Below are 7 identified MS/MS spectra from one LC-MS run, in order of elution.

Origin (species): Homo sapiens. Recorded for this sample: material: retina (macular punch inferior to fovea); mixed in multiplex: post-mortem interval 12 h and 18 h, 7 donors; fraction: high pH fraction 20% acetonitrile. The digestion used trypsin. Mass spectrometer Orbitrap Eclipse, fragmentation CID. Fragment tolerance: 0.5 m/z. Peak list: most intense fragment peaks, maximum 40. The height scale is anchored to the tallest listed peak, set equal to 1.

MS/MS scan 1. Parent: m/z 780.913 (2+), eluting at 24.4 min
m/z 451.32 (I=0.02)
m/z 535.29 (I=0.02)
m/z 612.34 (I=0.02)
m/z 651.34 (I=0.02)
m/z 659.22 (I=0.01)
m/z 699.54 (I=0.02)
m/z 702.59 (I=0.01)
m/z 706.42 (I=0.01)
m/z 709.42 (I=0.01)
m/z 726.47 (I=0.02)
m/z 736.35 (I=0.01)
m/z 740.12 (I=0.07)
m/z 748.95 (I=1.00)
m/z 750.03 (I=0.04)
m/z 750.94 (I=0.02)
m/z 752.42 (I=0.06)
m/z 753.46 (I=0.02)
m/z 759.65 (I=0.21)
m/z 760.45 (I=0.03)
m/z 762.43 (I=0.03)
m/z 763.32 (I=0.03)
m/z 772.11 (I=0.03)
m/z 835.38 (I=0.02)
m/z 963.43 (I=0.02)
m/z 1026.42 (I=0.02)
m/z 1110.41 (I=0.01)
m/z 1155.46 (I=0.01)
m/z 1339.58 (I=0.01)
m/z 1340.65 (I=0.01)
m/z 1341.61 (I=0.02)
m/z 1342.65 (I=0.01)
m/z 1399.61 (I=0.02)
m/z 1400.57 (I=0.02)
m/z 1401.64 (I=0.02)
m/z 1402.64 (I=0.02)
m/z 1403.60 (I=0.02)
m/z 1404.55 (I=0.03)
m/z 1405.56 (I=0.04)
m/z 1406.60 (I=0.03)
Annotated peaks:
ion	m/z
y1+	451.32
y6+	1026.42
b2+	535.29
b5+	835.38
b6+	963.43
prec-H2O++	772.11
What it could be:
1) (tmtpro)-TEGNEQM(ox)K(tmtpro) - 0.90
Formula: C52[13C]14H111N13[15N]4O23S
Protein match: Small glutamine-rich tetratricopeptide repeat-containing protein alpha (SGTA, O43765)

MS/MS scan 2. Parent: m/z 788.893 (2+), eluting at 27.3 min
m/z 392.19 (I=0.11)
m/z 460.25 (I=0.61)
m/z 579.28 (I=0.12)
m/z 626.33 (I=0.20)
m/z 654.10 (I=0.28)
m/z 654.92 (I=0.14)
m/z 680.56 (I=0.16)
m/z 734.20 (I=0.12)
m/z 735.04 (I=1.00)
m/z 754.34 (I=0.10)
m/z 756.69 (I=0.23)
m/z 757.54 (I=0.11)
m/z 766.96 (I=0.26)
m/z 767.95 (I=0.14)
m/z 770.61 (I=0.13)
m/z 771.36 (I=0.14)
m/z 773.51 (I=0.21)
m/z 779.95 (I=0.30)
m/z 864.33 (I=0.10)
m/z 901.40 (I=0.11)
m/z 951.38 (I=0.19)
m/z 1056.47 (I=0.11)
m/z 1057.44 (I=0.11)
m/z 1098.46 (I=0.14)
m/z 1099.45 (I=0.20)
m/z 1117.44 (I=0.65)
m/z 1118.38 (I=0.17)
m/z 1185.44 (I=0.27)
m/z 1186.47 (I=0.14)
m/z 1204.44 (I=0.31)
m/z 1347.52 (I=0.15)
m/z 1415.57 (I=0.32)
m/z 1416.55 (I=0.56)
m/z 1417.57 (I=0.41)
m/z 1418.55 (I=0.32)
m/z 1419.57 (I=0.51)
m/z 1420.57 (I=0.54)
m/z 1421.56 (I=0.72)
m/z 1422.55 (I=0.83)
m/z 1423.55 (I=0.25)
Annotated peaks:
ion	m/z
y4+	460.25
y8+	864.33
y9+	951.38
y10+	1098.46
y11+	1185.44
b1+	392.19
b3+	626.33
b6+	901.40
b8+	1117.44
b9+	1204.44
b8-H2O+	1099.45
prec-H2O++	779.95
b8+ M+1	1118.38
What it could be:
1) (tmtpro)-SSFSSTSESPTR - 0.99
Formula: C59[13C]7H106N16[15N]2O26
Protein match: SH3 and cysteine-rich domain-containing protein 2 (STAC2, Q6ZMT1)

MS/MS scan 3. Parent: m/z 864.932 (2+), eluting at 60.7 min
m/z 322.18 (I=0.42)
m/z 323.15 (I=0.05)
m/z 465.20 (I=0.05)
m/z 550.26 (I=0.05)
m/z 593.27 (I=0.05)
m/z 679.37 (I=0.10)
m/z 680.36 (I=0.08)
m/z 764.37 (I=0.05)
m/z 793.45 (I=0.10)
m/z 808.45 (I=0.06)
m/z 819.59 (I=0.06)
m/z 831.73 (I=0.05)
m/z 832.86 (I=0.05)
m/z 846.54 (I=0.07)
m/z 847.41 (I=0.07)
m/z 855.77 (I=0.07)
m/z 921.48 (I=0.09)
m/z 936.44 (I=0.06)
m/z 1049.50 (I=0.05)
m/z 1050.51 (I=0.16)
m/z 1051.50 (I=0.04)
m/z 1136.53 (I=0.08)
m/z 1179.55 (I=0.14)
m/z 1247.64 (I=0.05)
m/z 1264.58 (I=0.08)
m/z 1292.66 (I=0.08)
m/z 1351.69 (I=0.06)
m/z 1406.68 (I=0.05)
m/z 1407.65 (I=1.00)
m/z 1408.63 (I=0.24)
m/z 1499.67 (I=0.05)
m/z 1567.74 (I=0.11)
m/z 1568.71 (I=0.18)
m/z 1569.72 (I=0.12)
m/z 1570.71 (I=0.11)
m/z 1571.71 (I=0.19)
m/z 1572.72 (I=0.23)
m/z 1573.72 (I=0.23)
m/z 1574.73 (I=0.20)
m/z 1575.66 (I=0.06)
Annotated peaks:
ion	m/z
y2+	322.18
y4+	550.26
y5+	679.37
y6+	808.45
y7+	936.44
y8+	1049.50
y9+	1136.53
y10+	1264.58
b1+	465.20
b2+	593.27
b3+	680.36
b4+	793.45
b5+	921.48
b6+	1050.51
b7+	1179.55
b8+	1292.66
b9+	1407.65
y10-NH3+	1247.64
prec-H2O++	855.77
b6+ M+1	1051.50
b9+ M+1	1408.63
What it could be:
1) (tmtpro)-C(cam)QSLQEELDFR - 0.99
Formula: C67[13C]7H118N18[15N]2O25S
Protein match: Lamin-B2 (LMNB2, Q03252)

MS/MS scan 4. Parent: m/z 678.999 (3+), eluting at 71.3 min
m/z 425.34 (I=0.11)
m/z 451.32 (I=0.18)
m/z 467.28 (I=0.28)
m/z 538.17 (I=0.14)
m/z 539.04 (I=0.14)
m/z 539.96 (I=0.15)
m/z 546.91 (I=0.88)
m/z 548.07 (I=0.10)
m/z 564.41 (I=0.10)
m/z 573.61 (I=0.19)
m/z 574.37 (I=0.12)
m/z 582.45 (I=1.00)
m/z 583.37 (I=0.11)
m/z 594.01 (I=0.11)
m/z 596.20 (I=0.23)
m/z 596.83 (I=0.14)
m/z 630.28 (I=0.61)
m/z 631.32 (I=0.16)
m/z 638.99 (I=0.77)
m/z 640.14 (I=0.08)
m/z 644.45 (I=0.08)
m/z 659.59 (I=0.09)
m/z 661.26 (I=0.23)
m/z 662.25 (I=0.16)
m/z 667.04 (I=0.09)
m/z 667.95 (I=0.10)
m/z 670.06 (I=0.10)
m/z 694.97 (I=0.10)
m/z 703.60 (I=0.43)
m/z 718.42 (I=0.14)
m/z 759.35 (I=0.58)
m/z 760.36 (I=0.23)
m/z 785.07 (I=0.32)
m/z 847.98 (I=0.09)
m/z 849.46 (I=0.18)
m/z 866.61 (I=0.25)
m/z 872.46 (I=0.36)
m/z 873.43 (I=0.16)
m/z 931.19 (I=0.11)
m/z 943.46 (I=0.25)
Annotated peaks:
ion	m/z
y3+	467.28
y4+	630.28
y5+	759.35
y6+	872.46
y7+	943.46
y9++	594.01
y10++	659.59
b4+	718.42
b5+	849.46
b7++	546.91
b8++	582.45
b9++	638.99
b10++	703.60
b11++	785.07
b12++	866.61
b13++	931.19
y4+ M+1	631.32
y5+ M+1	760.36
y6+ M+1	873.43
What it could be:
1) (tmtpro)-LEGNMNEALEYYER - 0.99
Formula: C82[13C]7H136N20[15N]2O30S
Protein match: Antiviral innate immune response effector IFIT1 (IFIT1, P09914)

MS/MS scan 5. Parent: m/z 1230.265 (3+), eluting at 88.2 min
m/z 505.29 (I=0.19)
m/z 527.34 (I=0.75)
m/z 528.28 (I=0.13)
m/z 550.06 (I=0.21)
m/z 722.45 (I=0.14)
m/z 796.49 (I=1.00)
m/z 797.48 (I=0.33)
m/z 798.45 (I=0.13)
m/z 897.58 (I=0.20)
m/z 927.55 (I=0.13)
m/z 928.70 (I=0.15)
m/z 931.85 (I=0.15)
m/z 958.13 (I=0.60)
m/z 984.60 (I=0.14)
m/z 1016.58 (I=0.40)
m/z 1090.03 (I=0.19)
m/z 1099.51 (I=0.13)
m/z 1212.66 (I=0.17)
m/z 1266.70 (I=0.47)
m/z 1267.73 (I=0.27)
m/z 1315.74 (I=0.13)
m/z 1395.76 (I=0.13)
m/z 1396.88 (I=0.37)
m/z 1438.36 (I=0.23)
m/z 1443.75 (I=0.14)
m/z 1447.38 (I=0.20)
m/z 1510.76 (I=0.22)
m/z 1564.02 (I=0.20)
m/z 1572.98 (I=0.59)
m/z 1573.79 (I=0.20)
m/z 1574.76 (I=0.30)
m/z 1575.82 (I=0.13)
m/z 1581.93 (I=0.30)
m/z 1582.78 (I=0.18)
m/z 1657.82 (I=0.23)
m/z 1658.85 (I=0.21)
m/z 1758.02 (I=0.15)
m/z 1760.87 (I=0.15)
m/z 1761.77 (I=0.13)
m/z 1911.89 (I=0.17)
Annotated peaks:
ion	m/z
y5+	527.34
y8+	796.49
y9+	897.58
y10+	984.60
y11++	550.06
y13+	1266.70
y14+	1395.76
y15+	1510.76
y16+	1657.82
b2+	505.29
b6+	927.55
b8+	1099.51
b10+	1315.74
b12+	1443.75
b12++	722.45
b13+	1574.76
b14+	1760.87
b17++	1016.58
b18++	1090.03
b24++	1396.88
b25++	1447.38
b28++	1581.93
b32++	1758.02
b16-H2O++	958.13
b25-H2O++	1438.36
b28-H2O++	1572.98
y5+ M+1	528.28
y8+ M+1	797.48
y13+ M+1	1267.73
b13+ M+1	1575.82
b14+ M+1	1761.77
What it could be:
1) (tmtpro)-EAPPVEGDSEGAMWTAVFDEPANSTPTAPGVVR - 0.99
Formula: C155[13C]7H247N39[15N]2O55S
Protein match: Serine/threonine-protein phosphatase 6 regulatory subunit 2 (PPP6R2, O75170)

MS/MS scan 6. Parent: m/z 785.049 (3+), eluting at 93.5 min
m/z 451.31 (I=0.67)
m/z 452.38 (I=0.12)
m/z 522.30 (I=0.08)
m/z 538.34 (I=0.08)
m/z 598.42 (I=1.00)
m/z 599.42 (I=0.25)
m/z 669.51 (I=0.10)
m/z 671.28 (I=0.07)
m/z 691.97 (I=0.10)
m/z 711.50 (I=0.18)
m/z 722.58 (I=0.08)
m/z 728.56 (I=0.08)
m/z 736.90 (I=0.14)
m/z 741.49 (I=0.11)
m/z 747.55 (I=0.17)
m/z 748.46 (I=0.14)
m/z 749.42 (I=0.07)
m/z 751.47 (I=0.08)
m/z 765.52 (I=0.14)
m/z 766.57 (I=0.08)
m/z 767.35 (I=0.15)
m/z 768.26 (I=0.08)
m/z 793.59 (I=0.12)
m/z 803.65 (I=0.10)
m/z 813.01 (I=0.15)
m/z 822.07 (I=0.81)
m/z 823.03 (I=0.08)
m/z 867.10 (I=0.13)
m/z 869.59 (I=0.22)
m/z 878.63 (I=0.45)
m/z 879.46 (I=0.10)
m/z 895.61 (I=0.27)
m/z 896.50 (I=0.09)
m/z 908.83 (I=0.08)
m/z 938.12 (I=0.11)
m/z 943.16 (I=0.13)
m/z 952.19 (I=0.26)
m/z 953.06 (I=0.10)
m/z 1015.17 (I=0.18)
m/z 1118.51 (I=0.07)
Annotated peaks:
ion	m/z
y1+	451.31
y2+	598.42
y3+	711.50
y10++	803.65
y13++	938.12
y15++	1015.17
b16++	822.07
b17++	878.63
b18++	952.19
y6-H2O+	1118.51
b16-H2O++	813.01
b17-H2O++	869.59
b18-H2O++	943.16
y1+ M+1	452.38
y2+ M+1	599.42
What it could be:
1) (ac)-AGPGPGPGDPDEQYDFLFK(tmtpro) - 0.90
Formula: C102[13C]7H154N22[15N]2O34
Protein match: Ras-related protein Rab-43 (RAB43, Q86YS6)

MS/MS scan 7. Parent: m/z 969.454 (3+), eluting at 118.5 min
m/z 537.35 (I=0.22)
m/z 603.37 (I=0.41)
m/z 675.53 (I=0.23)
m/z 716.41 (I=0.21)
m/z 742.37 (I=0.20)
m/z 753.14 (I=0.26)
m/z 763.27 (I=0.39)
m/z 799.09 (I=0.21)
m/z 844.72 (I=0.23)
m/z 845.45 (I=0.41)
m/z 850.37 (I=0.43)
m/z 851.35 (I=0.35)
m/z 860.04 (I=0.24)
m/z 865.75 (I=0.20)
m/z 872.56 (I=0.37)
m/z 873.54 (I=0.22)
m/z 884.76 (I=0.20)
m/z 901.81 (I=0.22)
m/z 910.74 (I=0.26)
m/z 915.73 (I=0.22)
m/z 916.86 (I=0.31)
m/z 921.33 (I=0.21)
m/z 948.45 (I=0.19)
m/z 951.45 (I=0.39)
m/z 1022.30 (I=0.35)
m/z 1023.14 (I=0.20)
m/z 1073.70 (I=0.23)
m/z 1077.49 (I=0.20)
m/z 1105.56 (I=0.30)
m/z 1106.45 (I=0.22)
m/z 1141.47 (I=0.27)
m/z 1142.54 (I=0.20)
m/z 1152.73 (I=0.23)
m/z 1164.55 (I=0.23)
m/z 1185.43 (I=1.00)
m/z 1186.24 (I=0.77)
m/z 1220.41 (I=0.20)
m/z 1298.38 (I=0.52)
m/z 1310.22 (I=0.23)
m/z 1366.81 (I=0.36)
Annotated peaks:
ion	m/z
y5+	603.37
y6+	716.41
y7+	845.45
y9+	1077.49
y10+	1164.55
y15++	901.81
b7+	1105.56
b9++	675.53
b13++	915.73
b17++	1152.73
b20++	1310.22
b21++	1366.81
b7+ M+1	1106.45
What it could be:
1) (tmtpro)-DVLDC(cam)VVDEMDFSTMELDEALR - 0.90
Formula: C116[13C]7H197N27[15N]2O45S3
Protein match: IQ motif and SEC7 domain-containing protein 1 (IQSEC1, Q6DN90)